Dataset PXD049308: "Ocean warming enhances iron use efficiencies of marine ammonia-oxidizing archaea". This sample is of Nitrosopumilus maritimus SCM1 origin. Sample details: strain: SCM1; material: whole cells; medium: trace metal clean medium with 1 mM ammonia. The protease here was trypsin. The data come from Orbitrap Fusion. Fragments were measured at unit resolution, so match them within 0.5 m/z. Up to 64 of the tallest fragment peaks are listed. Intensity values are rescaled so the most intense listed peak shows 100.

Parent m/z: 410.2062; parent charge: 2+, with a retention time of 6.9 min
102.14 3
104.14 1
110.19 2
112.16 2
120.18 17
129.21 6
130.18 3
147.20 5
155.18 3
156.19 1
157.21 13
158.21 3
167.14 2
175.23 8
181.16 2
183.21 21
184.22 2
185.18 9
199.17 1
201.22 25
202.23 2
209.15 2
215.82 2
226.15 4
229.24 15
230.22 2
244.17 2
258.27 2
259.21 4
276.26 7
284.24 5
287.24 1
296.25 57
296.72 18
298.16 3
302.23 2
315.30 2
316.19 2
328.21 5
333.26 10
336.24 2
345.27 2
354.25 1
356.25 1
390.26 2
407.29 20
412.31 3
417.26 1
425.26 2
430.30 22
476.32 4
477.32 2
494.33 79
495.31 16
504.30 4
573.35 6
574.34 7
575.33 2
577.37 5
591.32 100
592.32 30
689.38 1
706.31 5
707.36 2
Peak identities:
- 175.23: y1
- 276.26: y2
- 407.29: y3
- 494.33: y4
- 591.32: y5
- 296.25: y5 2+
- 706.31: y6
- 229.24: b2
- 157.21: y1-H2O
- 258.27: y2-H2O
- 259.21: y2-NH3
- 390.26: y3-NH3
- 476.32: y4-H2O
- 573.35: y5-H2O
- 574.34: y5-NH3
- 201.22: a2
- 298.16: a3
- 495.31: y4 13C
- 575.33: y5-NH3 13C
- 592.32: y5 13C
- 707.36: y6 13C
Ranked matches:
- LDPSMTR (very high)
Modifications: none
Molecular formula: C33H58N10O12S
Calculated mass: 818.3956 Da
Explained intensity: 68%
Backbone bonds with an ion: 6 of 6
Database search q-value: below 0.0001
Source protein: protein-synthesizing GTPase (Nmar_0072, A9A111)
Residues: 308-314
Taxon: Nitrosopumilus maritimus